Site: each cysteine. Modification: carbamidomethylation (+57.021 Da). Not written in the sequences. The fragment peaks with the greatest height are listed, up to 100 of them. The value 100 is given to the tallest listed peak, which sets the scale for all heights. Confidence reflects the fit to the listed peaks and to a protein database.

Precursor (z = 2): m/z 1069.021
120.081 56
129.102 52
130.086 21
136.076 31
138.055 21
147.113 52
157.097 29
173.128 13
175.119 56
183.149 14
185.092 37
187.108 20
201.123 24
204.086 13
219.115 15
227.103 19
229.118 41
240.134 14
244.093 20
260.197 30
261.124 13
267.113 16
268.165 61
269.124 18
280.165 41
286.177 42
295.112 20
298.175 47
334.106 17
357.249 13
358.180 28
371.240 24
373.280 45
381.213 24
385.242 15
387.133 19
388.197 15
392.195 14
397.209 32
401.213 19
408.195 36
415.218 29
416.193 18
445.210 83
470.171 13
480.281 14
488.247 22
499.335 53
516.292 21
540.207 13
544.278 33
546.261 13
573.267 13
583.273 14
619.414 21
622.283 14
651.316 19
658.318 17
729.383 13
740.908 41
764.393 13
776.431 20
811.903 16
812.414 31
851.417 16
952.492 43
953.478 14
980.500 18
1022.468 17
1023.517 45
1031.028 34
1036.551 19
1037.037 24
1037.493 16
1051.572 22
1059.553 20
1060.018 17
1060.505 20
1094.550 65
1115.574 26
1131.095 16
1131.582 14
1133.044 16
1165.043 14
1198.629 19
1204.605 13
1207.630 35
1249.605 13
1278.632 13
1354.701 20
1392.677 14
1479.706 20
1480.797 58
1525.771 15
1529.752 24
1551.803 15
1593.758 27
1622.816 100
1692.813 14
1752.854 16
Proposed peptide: SPLM(ox)VNSNYYAM(ox)DFVLIK
Estimated confidence: 99%
PTMs: oxidation on M4 and oxidation on M12
Monoisotopic mass: 2136.0272 Da
Explained intensity: 35%
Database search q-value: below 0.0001
Source protein: Carnitine O-palmitoyltransferase 1, muscle isoform (Cpt1b, Q924X2)
Order not fixed by the main ion series: S1-P2, Y10-D13, F14-V15
Ion assignments: 120.081 = imm F, 129.102 = y1-H2O, 130.086 = y1-NH3, 136.076 = imm Y, 147.113 = y1, 157.097 = a2, 185.092 = b2, 260.197 = y2, 280.165 = b3-H2O, 298.175 = b3, 334.106 = internal AM(ox)D, 358.180 = internal PLM(ox), 373.280 = y3, 381.213 = b4-CH4SO, 445.210 = b4, 480.281 = b5-CH4SO, 544.278 = b5, 619.414 = y5, 658.318 = b6, 1022.468 = b9, 1051.572 = y9-CH4SO, 1060.018 = parent-H2O++, 1060.505 = parent-NH3++, 1115.574 = y9, 1278.632 = y10, 1392.677 = y11, 1479.706 = y12, 1529.752 = y13-CH4SO, 1593.758 = y13, 1692.813 = y14

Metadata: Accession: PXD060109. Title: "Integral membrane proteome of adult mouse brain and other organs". The biological source of the sample is Mus musculus. The sample: genotype: wild type; material: skeletal muscle; extract: integral membrane fraction (carbonate-extracted); time: adult. The proteins were cleaved with trypsin.